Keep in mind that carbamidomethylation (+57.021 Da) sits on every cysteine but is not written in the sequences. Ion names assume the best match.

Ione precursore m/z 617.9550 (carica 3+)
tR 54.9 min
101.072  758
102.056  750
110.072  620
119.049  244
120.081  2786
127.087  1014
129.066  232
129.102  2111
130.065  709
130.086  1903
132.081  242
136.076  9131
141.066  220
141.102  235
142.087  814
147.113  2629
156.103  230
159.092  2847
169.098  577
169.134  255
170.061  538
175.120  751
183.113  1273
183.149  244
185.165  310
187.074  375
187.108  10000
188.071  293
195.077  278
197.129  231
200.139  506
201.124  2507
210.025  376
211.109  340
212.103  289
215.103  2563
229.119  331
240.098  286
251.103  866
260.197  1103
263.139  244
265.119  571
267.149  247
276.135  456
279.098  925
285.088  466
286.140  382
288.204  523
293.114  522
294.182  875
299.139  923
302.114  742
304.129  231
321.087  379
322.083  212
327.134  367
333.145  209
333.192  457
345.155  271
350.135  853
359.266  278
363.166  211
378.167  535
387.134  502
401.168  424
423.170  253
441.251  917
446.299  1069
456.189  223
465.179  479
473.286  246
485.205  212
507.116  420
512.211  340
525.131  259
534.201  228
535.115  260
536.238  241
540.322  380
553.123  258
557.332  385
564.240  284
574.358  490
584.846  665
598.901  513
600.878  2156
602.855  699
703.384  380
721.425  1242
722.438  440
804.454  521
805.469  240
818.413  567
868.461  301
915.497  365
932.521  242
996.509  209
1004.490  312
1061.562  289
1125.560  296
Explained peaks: 147.113 = y1 +K, 260.197 = y2 +L, 359.266 = y3 +V, 446.299 = y4 +S, 574.358 = y5 +Q, 721.425 = y6 +F, 868.461 = y7 +M(ox), 996.509 = y8 +Q, 1125.560 = y9 +E, 215.103 = b2 +DV, 286.140 = b3 +A, 401.168 = b4 +D, 129.102 = y1-H2O, 130.086 = y1-NH3, 557.332 = y5-NH3, 932.521 = y8-CH4SO, 1061.562 = y9-CH4SO, 187.108 = a2, 251.103 = internal DY-CO, 265.119 = internal YE-CO, 276.135 = internal FQ, 279.098 = internal DY, 293.114 = internal YE, 299.139 = internal YY-CO, 327.134 = internal YY, 345.155 = internal FQS-H2O, 350.135 = internal ADY, 363.166 = internal FQS, 423.170 = internal QM(ox)F, 101.072 = immonium Q, 102.056 = immonium E, 120.081 = immonium F, 136.076 = immonium Y
Rank 1: DVADYYEQM(ox)FQSVLK (prob. 0.99)
Mods: oxidation on M9 | Molecular formula: C83H122N18O28S | Calculated monoisotopic mass: 1850.8397 Da | Precursor error: +1.9 ppm | Explained intensity: 57% | Protein match: Testis-expressed protein 47 (TEX47, Q8TBZ9) | Location: 64-78 | Taxon: Homo sapiens | Measured neutral mass: 1850.843 Da | Stretches of unproven order: D1-V2

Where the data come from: Species sampled: Homo sapiens. Sample conditions: material: ejaculated spermatozoa. The proteins were cleaved with trypsin. Fragmentation: HCD.